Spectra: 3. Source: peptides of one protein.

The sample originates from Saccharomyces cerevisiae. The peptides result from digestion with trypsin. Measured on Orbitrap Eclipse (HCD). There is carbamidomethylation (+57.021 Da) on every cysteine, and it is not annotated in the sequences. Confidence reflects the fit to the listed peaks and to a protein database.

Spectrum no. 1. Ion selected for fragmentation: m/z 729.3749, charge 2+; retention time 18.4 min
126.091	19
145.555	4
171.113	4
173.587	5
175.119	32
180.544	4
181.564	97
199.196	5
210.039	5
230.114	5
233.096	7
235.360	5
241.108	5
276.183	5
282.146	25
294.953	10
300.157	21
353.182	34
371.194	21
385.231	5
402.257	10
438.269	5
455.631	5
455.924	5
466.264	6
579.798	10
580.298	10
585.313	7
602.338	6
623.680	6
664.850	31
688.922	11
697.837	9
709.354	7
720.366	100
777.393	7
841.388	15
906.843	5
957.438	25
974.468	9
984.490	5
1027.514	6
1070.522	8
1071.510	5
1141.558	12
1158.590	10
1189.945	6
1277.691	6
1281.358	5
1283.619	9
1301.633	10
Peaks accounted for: 126.09 -> imm. K(ac)-17, 175.12 -> y1, 282.15 -> b2-18, 300.16 -> b2, 353.18 -> b3-18, 371.19 -> b3, 385.23 -> y3-17, 402.26 -> y3, 466.26 -> b4-18, 579.80 -> y10^2+, 580.30 -> y10^2+ M+1, 585.31 -> y5-17, 602.34 -> y5, 664.85 -> y11^2+, 709.35 -> b6-18, 720.37 -> precursor-18^2+, 957.44 -> y8-17, 974.47 -> y8, 1070.52 -> y9-17, 1141.56 -> y10-17, 1158.59 -> y10, 1283.62 -> b11
Suggested sequence: EK[Acetyl]ALNEEAEARR (99%)

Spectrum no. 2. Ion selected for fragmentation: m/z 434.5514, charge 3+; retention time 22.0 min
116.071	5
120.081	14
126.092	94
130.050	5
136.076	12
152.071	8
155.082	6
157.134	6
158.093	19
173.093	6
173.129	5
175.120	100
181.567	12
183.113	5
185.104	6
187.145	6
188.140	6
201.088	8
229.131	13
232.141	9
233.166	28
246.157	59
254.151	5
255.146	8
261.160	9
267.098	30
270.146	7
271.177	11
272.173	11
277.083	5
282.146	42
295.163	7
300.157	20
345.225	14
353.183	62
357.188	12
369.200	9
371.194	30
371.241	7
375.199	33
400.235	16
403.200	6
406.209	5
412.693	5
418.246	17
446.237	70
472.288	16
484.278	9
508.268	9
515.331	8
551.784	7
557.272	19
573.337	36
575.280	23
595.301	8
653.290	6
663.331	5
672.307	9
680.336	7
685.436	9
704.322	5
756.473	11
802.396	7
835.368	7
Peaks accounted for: 126.09 -> imm. K(ac)-17, 158.09 -> y1-17, 173.09 -> internal EA-28, 175.12 -> y1, 201.09 -> internal EA, 229.13 -> y2-17, 246.16 -> y2, 282.15 -> b2-18, 300.16 -> b2, 353.18 -> b3-18, 357.19 -> y3-18, 371.19 -> b3, 375.20 -> y3, 446.24 -> y4, 484.28 -> b4, 557.27 -> y5-18, 575.28 -> y5, 704.32 -> y6
Suggested sequence: EK[Acetyl]ALNEEAEAR (95%)

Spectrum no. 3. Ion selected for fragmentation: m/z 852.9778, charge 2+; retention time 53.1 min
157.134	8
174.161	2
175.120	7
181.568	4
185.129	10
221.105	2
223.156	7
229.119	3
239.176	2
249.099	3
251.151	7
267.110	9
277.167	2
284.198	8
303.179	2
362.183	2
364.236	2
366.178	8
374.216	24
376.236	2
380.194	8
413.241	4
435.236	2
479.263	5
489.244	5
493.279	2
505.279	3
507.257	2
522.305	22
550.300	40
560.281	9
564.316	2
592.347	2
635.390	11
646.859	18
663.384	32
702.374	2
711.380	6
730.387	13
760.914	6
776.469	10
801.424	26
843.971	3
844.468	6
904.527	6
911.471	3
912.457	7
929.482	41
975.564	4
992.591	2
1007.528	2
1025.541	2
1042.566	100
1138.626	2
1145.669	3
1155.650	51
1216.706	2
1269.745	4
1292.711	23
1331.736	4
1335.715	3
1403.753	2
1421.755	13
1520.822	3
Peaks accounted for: 157.13 -> a2, 175.12 -> y1, 185.13 -> b2, 223.16 -> internal HI-28, 229.12 -> internal VE, 249.10 -> internal EH-18, 251.15 -> internal HI, 267.11 -> internal EH, 284.20 -> b3, 303.18 -> y2, 362.18 -> internal EHI-18, 364.24 -> internal HII, 366.18 -> internal VEH, 374.22 -> y3, 380.19 -> internal EHI, 413.24 -> b4, 479.26 -> internal LVEH, 489.24 -> y4, 493.28 -> internal EHII, 522.31 -> a5, 550.30 -> b5, 560.28 -> y5, 635.39 -> a6, 646.86 -> y11^2+, 663.38 -> b6, 702.37 -> y12-18^2+, 711.38 -> y12^2+, 730.39 -> y6, 760.91 -> y13^2+, 776.47 -> b7, 801.42 -> y7, 843.97 -> precursor-18^2+, 844.47 -> precursor-17^2+, 904.53 -> b8, 911.47 -> y8-18, 912.46 -> y8-17, 929.48 -> y8, 975.56 -> b9, 1025.54 -> y9-17, 1042.57 -> y9, 1138.63 -> y10-17, 1145.67 -> b10, 1155.65 -> y10, 1216.71 -> b11, 1292.71 -> y11, 1331.74 -> b12, 1403.75 -> y12-18, 1421.76 -> y12, 1520.82 -> y13
Suggested sequence: ALVEHIIQAK[Acetyl]ADAQR (99%)

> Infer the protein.
Large ribosomal subunit protein eL19A (RPL19A, P0CX82).

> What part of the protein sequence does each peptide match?
ALVEHIIQAKADAQR (137-151), EKALNEEAEAR (152-162), EKALNEEAEARR (152-163).

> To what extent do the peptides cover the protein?
Coverage by residue: 27 of 189 (14%).